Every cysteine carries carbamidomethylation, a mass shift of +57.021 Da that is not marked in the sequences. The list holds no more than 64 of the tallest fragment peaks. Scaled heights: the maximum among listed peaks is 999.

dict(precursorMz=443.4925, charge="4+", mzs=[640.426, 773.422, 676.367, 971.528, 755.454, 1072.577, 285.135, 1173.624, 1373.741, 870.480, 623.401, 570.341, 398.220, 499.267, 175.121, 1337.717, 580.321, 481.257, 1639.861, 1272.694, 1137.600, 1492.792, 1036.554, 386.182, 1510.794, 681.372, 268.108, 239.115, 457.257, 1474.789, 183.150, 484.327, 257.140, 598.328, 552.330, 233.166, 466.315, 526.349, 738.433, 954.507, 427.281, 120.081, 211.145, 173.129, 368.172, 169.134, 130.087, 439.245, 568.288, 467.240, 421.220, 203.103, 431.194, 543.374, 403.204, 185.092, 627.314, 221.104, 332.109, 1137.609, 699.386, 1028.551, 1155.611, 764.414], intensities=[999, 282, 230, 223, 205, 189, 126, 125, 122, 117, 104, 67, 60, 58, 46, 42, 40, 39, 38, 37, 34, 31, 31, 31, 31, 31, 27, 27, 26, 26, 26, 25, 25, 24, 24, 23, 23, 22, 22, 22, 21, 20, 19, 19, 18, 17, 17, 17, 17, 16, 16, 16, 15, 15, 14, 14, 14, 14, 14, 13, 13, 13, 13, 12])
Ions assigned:
640.426	y5
971.528	y8
755.454	y6
1072.577	y9
285.135	int. FH
1173.624	y10
1373.741	y12
870.480	y7
623.401	y5-NH3
398.220	b3
499.267	b4
175.121	y1
580.321	b5-H2O
481.257	b4-H2O
1639.861	y14-H2O
1272.694	y11
1492.792	y13-H2O
386.182	int. FHT
1510.794	y13
681.372	b6-H2O
239.115	int. HT
257.140	int. FH-CO
233.166	a2
466.315	int. PVIR
526.349	y4-NH3
738.433	y6-NH3
954.507	y8-NH3
427.281	y3-NH3
120.081	F immonium
368.172	int. FHT-H2O
203.103	int. TT
543.374	y4
185.092	int. TT-H2O
221.104	int. HT-H2O
332.109	int. TDD
699.386	b6
1155.611	y10-H2O
Putative peptide: IFHTVTTTDDPVIRR [0.99]
PTMs: none; Molecular formula: C78H127N23O24; Precursor error: -0.9 ppm; Share of listed intensity explained: 73%; Measured neutral mass: 1769.941 Da

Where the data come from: The study covers Spodoptera frugiperda and Trichoplusia ni. Conditions of this sample: strain: High Five; material: cells; extract: tryptic peptides, high pH reversed-phase prefractionated; method: MaxQuant Andromeda peak list, HCD FTMS. Protease: trypsin. The peak lists were processed by MaxQuant, which moves fragments of known charge to their 1+ m/z.